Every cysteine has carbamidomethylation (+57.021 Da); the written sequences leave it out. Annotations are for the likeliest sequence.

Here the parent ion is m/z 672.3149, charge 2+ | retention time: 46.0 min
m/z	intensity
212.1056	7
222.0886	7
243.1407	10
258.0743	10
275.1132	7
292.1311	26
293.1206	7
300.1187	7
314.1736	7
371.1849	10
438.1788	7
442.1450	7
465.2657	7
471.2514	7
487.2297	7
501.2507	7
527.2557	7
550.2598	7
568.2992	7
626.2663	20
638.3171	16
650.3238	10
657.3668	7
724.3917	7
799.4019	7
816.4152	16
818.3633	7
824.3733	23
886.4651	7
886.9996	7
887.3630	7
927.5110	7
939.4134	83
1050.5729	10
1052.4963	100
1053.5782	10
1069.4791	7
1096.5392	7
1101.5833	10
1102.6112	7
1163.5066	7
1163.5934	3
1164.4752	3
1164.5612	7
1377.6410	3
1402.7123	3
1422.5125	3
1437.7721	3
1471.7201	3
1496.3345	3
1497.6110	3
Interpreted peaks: 638.3171 -> y6; 824.3733 -> y8 +AD; 939.4134 -> y9 +D; 1052.4963 -> y10 +I; 292.1311 -> b2 +YQ; 550.2598 -> y5-NH3
Peptide: YQIDADASFSAR
Confidence: fairly confident, 90%
Next best: n/a
Explained intensity: 45%
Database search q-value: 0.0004
Protein match: Non-selective voltage-gated ion channel VDAC1 (A0A8C7R1I3)
Location: 256-267

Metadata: The sample analysed here came from Oncorhynchus mykiss. Conditions of this sample: material: posterior intestinal mucosa; treatment: mock exposure (sterile tryptic soya broth); time: 3 days post exposure; extract: FASP tryptic digest. Digest: trypsin. Spectra were acquired on TripleTOF 5600.